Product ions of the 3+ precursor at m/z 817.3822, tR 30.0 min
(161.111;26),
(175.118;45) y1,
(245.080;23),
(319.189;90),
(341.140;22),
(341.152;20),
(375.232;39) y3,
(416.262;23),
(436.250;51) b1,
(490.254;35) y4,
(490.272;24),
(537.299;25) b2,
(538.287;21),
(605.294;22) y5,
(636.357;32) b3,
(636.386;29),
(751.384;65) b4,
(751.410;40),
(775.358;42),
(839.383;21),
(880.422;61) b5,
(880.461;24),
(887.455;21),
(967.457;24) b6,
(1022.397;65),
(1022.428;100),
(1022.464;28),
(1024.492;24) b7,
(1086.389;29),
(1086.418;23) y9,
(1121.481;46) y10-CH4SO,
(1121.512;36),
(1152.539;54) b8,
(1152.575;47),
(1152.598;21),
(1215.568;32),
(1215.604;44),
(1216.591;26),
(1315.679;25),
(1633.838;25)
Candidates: {"(+304.21)-MTVDESGQLVSC(+57.02)SM(+15.99)DDTVR": "99%"}
Modified residues: an iTRAQ 8-plex tag on the N-terminus, carbamidomethylation on C12 and oxidation on M14
Formula: C90[13C]7H164N27[15N]O39S3
Mass error: +6.9 ppm
Intensity explained: 38%
Bonds covered: 13 of 18
Source protein: WD repeat domain 1 (WDR1, A0ABI7ZXA9)
Protein positions: 371-389
Species: Felis catus
Residues whose order the peaks leave open: L9-V10, S11-M14, T17-V18

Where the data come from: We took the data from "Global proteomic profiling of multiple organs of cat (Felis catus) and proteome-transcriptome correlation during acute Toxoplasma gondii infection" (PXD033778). The sample material stems from Felis catus. Recorded for this sample: time: 7 days post-infection. The protease used was trypsin. The instrument in this experiment was TripleTOF 5600.